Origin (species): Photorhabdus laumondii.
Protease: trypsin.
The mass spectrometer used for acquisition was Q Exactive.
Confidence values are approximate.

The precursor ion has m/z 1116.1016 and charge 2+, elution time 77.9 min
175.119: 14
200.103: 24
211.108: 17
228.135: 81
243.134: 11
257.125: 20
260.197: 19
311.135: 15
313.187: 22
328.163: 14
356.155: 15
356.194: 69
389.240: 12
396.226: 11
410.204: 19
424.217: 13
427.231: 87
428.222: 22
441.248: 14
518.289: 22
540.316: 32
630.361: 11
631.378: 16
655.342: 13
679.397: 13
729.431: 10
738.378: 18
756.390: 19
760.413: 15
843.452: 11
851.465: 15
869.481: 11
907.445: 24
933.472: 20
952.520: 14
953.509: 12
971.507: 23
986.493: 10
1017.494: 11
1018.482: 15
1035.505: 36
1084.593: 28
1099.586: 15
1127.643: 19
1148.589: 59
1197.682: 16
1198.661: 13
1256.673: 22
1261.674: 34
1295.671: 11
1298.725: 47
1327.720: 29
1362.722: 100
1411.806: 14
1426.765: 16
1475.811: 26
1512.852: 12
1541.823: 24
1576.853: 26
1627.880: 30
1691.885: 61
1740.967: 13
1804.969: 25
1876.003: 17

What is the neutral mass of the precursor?
Mass (neutral) 2230.189 Da, computed as (m/z − 1.00728) × 2.

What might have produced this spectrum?
VQQAIDTITLLQM[+15.9949]EIEELK
Certainty: 99%

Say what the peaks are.
200.103 is int(QA); 211.108 is b2-17; 228.135 is b2; 243.134 is int(EI); 257.125 is int(QQ); 260.197 is y2; 313.187 is int(QAI); 328.163 is int(QQA); 356.194 is b3; 389.240 is y3; 410.204 is b4-17; 427.231 is b4; 428.222 is int(QAID); 441.248 is int(QQAI); 518.289 is y4; 540.316 is b5; 655.342 is b6; 756.390 is b7; 760.413 is y6; 843.452 is y7-64; 851.465 is b8-18; 869.481 is b8; 907.445 is y7; 952.520 is b9-18; 953.509 is b9-18 isotope; 971.507 is y8-64; 1017.494 is y8-18; 1018.482 is y8-17; 1035.505 is y8; 1084.593 is y9-64; 1148.589 is y9; 1197.682 is y10-64; 1261.674 is y10; 1298.725 is y11-64; 1362.722 is y11; 1411.806 is y12-64; 1475.811 is y12; 1512.852 is y13-64; 1576.853 is y13; 1627.880 is y14-64; 1691.885 is y14; 1740.967 is y15-64; 1804.969 is y15; 1876.003 is y16
Likely interfering peptide: SDYPNQVNNVLC[+57.0215]FPFIFR, 2+, precursor 1115.55. Ions: 175.119 is y1; 679.397 is y5; 986.493 is y7; 1099.586 is y8; 1198.661 is y9